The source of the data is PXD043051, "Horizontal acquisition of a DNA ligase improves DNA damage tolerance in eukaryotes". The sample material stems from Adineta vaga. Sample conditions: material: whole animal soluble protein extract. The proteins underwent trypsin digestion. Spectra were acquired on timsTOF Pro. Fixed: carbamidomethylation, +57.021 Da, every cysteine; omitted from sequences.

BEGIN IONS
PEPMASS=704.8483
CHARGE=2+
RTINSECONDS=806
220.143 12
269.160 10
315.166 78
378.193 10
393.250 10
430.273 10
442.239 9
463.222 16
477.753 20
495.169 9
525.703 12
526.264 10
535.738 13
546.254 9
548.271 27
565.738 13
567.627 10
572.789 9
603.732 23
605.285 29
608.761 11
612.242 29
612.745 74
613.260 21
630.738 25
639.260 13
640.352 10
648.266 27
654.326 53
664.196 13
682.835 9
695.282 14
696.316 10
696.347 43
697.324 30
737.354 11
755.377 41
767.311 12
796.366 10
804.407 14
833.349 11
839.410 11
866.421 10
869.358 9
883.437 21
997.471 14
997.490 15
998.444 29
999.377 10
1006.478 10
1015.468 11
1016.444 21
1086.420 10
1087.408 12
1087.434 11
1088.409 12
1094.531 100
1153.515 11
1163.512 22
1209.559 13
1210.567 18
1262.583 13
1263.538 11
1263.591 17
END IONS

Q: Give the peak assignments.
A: 393.25 -> y3 +FVK; 883.44 -> y7; 997.47 -> y8 +N; 1094.53 -> y9 +P; 1209.56 -> y10 +D; 605.29 -> y10 2+; 315.17 -> b3 +KAD; 526.26 -> b5 +PN; 654.33 -> b6 +Q; 755.38 -> b7 +T; 378.19 -> b7 2+; 1016.44 -> b9 +CT; 1163.51 -> b10 +F; 1262.58 -> b11 +V; 866.42 -> y7-NH3; 1263.59 -> y11-NH3; 737.35 -> b7-H2O; 998.44 -> b9-H2O; 696.35 -> prec-NH3 2+; 1210.57 -> y10 M+1

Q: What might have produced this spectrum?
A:
1. KADPNQTCTFVK (99%)

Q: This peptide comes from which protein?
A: Ankyrin repeat protein (XAT740_LOCUS55108, A0A816ERX3, Adineta ricciae), residues 100 to 111 (other genes whose proteins hold it: 5).

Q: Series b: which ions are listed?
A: b3, b5, b6, b7, b9, b10 and b11.